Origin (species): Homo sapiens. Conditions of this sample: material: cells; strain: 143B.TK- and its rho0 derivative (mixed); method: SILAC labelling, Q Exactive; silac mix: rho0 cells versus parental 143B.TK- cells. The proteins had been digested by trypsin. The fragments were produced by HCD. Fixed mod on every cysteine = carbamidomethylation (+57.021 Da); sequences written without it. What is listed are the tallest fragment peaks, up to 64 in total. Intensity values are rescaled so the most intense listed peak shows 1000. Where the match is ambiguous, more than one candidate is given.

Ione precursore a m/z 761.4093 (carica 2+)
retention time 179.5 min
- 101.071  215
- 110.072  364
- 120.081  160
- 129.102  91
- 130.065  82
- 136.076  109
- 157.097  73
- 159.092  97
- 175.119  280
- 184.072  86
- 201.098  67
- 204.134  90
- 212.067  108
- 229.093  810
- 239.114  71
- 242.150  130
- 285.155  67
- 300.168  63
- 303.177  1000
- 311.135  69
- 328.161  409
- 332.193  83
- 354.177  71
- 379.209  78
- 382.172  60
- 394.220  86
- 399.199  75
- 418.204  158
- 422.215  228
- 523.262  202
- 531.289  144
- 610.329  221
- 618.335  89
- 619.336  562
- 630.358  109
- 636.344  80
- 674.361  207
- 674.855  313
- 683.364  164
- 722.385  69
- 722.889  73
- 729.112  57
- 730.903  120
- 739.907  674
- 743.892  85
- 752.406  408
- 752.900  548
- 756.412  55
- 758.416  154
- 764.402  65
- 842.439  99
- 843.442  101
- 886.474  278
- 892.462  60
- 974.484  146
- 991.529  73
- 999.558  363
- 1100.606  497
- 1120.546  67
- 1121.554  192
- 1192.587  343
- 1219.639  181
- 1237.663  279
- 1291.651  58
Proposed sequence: [+43.0058]-LQHTLQQVLDQR
Confidence in the match: 0.99
PTMs: carbamylation on the N-terminus; Elemental formula: C64H108N22O21; Monoisotopic mass: 1520.8059 Da; From protein: DNA fragmentation factor subunit alpha (DFFA, O00273); Neutral mass: 1520.804 Da; Residues whose order the peaks leave open: none
Annotation:
- 101.071  215 (immonium Q)
- 110.072  364 (immonium H)
- 120.081  160 (?)
- 129.102  91 (a1)
- 130.065  82 (?)
- 136.076  109 (?)
- 157.097  73 (b1)
- 159.092  97 (?)
- 175.119  280 (y1)
- 184.072  86 (?)
- 201.098  67 (?)
- 204.134  90 (?)
- 212.067  108 (?)
- 229.093  810 (?)
- 239.114  71 (HT internal)
- 242.150  130 (LQ internal)
- 285.155  67 (b2)
- 300.168  63 (?)
- 303.177  1000 (y2)
- 311.135  69 (?)
- 328.161  409 (?)
- 332.193  83 (?)
- 354.177  71 (?)
- 379.209  78 (?)
- 382.172  60 (?)
- 394.220  86 (a3)
- 399.199  75 (?)
- 418.204  158 (y3)
- 422.215  228 (b3)
- 523.262  202 (b4)
- 531.289  144 (y4)
- 610.329  221 (b10(2+))
- 618.335  89 (b5-18)
- 619.336  562 (y10(2+))
- 630.358  109 (y5)
- 636.344  80 (b5)
- 674.361  207 (b11(2+))
- 674.855  313 (y11-17(2+))
- 683.364  164 (y11(2+))
- 722.385  69 (?)
- 722.889  73 (?)
- 729.112  57 (?)
- 730.903  120 (?)
- 739.907  674 (?)
- 743.892  85 (?)
- 752.406  408 (p-18(2+))
- 752.900  548 (p-17(2+))
- 756.412  55 (?)
- 758.416  154 (y6)
- 764.402  65 (b6)
- 842.439  99 (?)
- 843.442  101 (?)
- 886.474  278 (y7)
- 892.462  60 (b7)
- 974.484  146 (?)
- 991.529  73 (b8)
- 999.558  363 (y8)
- 1100.606  497 (y9)
- 1120.546  67 (?)
- 1121.554  192 (?)
- 1192.587  343 (?)
- 1219.639  181 (b10)
- 1237.663  279 (y10)
- 1291.651  58 (?)
Further peaks fit a co-eluting peptide: NNVAFMSYFLQGK/2 at m/z 759.87, with y2 at 204.134; b2 at 229.093; b3 at 328.161; y3 at 332.193; b4 at 399.199; y7 at 842.439; y9 at 1120.546